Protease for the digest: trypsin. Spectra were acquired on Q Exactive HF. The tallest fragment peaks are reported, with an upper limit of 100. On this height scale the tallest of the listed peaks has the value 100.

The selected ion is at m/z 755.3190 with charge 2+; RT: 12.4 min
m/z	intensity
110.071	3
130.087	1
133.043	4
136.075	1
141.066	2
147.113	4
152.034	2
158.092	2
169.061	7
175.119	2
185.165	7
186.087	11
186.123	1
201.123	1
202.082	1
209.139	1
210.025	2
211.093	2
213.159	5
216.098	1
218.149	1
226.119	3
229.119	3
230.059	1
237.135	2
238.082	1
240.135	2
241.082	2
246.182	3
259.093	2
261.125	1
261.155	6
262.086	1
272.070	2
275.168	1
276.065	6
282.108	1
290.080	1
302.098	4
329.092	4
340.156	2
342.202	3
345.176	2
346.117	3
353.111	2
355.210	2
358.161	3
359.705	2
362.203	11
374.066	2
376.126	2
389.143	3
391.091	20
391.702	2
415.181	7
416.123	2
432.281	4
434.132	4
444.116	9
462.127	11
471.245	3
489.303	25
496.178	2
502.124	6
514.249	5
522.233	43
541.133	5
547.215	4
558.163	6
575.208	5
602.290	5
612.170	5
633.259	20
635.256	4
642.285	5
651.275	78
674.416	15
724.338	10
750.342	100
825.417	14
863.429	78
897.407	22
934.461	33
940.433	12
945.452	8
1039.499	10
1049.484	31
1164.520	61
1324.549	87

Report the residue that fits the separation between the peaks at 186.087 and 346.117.
The step is 160.030; cysteine (C) with carbamidomethylation has residue mass 160.031 and matches it.

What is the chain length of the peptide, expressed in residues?
Peptide length = 13 residues.

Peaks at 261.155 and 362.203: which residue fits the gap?
Gap: 101.048 | Match: threonine (T) | Residue mass: 101.048

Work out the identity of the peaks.
  147.113 y1 +K
  261.155 y2 +N
  362.203 y3 +T
  522.233 y4 +C(cam)
  651.275 y5 +E
  750.342 y6 +V
  863.429 y7 +L
  934.461 y8 +A
  1049.484 y9 +D
  1164.520 y10 +D
  1324.549 y11 +C(cam)
  186.087 b2 +GQ
  346.117 b3 +C(cam)
  130.087 y1-NH3
  345.176 y3-NH3
  633.259 y5-H2O
  169.061 b2-NH3
  329.092 b3-NH3
  444.116 b4-NH3
  558.163 b5-H2O
  158.092 a2
  185.165 int(LV-CO)
  201.123 int(VE-CO)
  213.159 int(LV)
  216.098 int(TN)
  229.119 int(VE)
  262.086 int(C(cam)T)
  272.070 int(EC(cam)-H2O)
  276.065 int(C(cam)D)
  290.080 int(EC(cam))
  302.098 int(DDA)
  342.202 int(LVE)
  376.126 int(C(cam)TN)
  391.091 int(C(cam)DD)
  415.181 int(DDAL)
  462.127 int(C(cam)DDA)
  133.043 immonium C(cam)

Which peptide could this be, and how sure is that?
1. GQC(cam)DDALVEC(cam)TNK, probability 0.99

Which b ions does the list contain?
b2 and b3.

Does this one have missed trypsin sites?
The peptide contains none.

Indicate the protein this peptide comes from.
Clathrin heavy chain (PPAR00522_LOCUS12783, A0A7S0V4E8, Polytomella parva), residues 930 to 942.